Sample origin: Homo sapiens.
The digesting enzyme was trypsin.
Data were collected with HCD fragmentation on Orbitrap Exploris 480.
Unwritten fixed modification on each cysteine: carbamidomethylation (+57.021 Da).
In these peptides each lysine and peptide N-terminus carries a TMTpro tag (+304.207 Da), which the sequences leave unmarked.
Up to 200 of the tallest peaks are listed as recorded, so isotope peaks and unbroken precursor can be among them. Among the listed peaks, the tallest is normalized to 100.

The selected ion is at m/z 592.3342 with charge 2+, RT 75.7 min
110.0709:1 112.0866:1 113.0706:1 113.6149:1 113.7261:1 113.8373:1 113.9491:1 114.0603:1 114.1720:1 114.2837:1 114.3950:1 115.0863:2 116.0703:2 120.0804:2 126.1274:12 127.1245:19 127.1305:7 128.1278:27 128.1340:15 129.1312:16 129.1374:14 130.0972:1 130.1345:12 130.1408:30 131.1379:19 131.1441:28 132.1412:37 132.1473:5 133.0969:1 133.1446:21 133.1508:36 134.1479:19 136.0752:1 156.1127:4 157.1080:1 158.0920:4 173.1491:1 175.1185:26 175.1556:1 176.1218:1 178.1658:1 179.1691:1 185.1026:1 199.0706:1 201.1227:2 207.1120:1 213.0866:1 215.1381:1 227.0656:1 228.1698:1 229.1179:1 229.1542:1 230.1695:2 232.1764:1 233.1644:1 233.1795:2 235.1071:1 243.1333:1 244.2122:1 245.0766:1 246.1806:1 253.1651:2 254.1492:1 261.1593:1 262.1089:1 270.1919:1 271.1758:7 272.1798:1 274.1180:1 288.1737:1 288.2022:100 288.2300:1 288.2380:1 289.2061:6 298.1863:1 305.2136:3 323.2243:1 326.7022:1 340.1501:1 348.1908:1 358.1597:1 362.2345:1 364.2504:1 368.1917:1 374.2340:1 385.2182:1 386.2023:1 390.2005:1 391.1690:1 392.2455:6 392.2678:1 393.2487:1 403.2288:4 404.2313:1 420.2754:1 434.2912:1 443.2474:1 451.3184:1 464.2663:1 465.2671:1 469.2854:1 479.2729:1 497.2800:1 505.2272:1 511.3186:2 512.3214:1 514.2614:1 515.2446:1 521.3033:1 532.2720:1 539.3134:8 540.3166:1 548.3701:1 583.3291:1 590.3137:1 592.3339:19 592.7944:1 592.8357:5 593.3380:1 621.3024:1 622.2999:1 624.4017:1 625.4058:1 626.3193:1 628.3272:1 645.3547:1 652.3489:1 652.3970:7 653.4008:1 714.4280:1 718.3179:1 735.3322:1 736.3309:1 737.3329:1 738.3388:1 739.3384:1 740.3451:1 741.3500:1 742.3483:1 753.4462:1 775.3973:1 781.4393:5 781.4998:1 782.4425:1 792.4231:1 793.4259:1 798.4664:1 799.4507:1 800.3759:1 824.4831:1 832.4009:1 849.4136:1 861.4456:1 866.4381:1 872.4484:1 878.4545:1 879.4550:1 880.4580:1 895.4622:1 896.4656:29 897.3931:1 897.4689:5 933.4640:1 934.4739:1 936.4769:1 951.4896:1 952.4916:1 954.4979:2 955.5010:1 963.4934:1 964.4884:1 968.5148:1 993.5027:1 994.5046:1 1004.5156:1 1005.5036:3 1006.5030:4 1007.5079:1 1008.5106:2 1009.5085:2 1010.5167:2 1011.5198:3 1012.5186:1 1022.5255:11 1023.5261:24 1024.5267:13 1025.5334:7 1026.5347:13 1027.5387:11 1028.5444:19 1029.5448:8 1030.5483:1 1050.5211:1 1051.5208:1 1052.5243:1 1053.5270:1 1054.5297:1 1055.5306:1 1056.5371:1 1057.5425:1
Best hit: SFLEDIR [99%]
Intensity explained: 76%; Bond coverage: 6 of 6; Residues the ladder does not order: none
Annotated peaks: y2+ 288.20 | reporter 132.14 | reporter 133.15 | reporter 130.14 | b5+ 896.47 | reporter 131.14 | reporter 128.13 | y1+ 175.12 | reporter 133.14 | reporter 127.12 | reporter 131.14 | reporter 134.15 | prec++ 592.33 | reporter 129.13 | reporter 128.13 | reporter 129.14 | reporter 130.13 | reporter 126.13 | b2+ 539.31 | y2-NH3+ 271.18 | reporter 127.13 | b3+ 652.40 | y2+ iso1 289.21 | b1+ 392.25 | b5+ iso1 897.47 | prec++ iso1 592.84 | b4+ 781.44 | reporter 132.15 | y1-NH3+ 158.09 | y3+ 403.23 | tag ion 305.21 | int DI-CO 201.12 | immonium F 120.08 | a2+ 511.32 | immonium R-NH3 112.09 | y3-NH3+ 386.20 | a3+ 624.40 | y6+ 792.42 | int LED 358.16 | y2-H2O+ 270.19 | b2-H2O+ 521.30 | y5+ 645.35 | b5-H2O+ 878.45 | b4+ iso1 782.44 | int FLED 505.23 | a1+ 364.25 | y1-H2O+ 157.11 | a4+ 753.45 | int FL-CO 233.16 | y4+ 532.27 | int DI 229.12 | y1+ iso1 176.12 | int FL 261.16 | prec-H2O++ 583.33 | b3+ iso1 653.40 | int ED 245.08 | b2+ iso1 540.32 | int ED-H2O 227.07 | int LE 243.13 | y2-NH3+ iso1 272.18 | y6+ iso1 793.43 | int FLE 390.20 | y3-H2O+ 385.22 | y6-NH3+ 775.40 | y4-NH3+ 515.24 | y5-NH3+ 628.33 | b1+ iso1 393.25 | int LE-CO 215.14 | prec++ iso2 593.34 | int LED-H2O 340.15 | a3+ iso1 625.41 | a2+ iso1 512.32 | y4-H2O+ 514.26 | y3+ iso1 404.23